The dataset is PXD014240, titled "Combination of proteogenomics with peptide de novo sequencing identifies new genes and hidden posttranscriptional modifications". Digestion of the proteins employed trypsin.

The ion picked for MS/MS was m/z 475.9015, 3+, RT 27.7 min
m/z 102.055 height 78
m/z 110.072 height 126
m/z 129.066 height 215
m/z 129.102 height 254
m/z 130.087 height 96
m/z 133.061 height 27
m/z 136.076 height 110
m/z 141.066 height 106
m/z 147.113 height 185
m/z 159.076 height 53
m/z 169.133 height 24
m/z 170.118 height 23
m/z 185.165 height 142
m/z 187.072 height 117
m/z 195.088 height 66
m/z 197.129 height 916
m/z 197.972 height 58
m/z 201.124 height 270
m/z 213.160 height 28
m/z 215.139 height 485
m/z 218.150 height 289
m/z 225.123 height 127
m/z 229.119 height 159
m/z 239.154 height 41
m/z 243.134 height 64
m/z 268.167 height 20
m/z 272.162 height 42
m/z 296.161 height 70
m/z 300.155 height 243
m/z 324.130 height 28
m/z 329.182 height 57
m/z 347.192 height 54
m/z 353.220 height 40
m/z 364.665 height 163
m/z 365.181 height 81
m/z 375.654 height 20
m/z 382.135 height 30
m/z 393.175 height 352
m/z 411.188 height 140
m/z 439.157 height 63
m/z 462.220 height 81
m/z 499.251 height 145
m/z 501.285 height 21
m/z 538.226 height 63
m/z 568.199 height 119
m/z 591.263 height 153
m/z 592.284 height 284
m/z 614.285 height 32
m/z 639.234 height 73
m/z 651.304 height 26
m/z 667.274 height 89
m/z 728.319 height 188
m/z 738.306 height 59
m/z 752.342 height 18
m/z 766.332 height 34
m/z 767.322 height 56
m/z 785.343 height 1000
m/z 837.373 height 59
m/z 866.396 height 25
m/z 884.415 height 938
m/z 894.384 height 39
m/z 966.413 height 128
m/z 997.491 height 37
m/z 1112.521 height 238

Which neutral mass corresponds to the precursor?
1424.683 Da, where the mass equals 3 times (m/z − 1.00728).

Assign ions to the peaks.
- a(1), 102.055
- imm H, 110.072
- y(1)-H2O, 129.102
- y(1)-NH3, 130.087
- y(1), 147.113
- internal-AD-CO, 159.076
- internal-IV-CO, 185.165
- internal-AD, 187.072
- internal-GH, 195.088
- y(2)-NH3, 201.124
- internal-IV, 213.160
- a(2), 215.139
- y(2), 218.150
- b(2)-H2O, 225.123
- internal-DI, 229.119
- b(2), 243.134
- b(3)-H2O, 296.161
- internal-IAD, 300.155
- internal-GHE, 324.130
- y(3)-H2O, 329.182
- y(3), 347.192
- y(6)++, 364.665
- internal-HED, 382.135
- y(7)++, 393.175
- b(4)-H2O, 411.188
- internal-GHED, 439.157
- y(4), 462.220
- y(9)++, 499.251
- y(5), 591.263
- y(11)++, 592.284
- y(6), 728.319
- y(7), 785.343
- y(8)-H2O, 866.396
- y(8), 884.415
- y(9), 997.491
- y(10), 1112.521

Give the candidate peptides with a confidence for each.
EIADIVGHEDEAK, very strong, 99%

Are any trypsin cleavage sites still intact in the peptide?
None present.

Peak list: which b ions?
b2.